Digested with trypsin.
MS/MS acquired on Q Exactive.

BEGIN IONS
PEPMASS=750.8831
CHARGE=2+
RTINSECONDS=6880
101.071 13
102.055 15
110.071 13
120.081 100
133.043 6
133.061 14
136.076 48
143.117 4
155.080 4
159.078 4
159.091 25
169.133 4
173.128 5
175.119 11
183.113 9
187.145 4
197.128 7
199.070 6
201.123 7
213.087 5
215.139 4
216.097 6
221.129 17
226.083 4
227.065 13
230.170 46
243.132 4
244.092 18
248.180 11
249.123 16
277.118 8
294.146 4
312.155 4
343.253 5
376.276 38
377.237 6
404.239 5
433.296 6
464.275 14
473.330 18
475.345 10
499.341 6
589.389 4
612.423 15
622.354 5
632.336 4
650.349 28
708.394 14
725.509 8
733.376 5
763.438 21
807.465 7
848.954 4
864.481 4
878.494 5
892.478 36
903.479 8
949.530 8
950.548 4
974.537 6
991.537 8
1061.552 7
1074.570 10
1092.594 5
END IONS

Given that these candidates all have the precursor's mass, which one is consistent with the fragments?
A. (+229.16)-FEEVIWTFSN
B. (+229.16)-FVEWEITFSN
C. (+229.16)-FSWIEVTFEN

Pick C, (+229.16)-FSWIEVTFEN. The b and y ion matches total 2 for A, 2 for B and 8 for C.

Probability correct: 99%
Annotated peaks: [(102.055, "imm(E)"), (120.081, "imm(F)"), (133.061, "y1"), (159.091, "imm(W)"), (230.170, "cleaved tag"), (244.092, "y2-H2O"), (377.237, "b1"), (464.275, "b2"), (622.354, "a3"), (632.336, "b3-H2O"), (650.349, "b3"), (763.438, "b4"), (864.481, "a5"), (892.478, "b5"), (991.537, "b6"), (1074.570, "b7-H2O"), (1092.594, "b7")]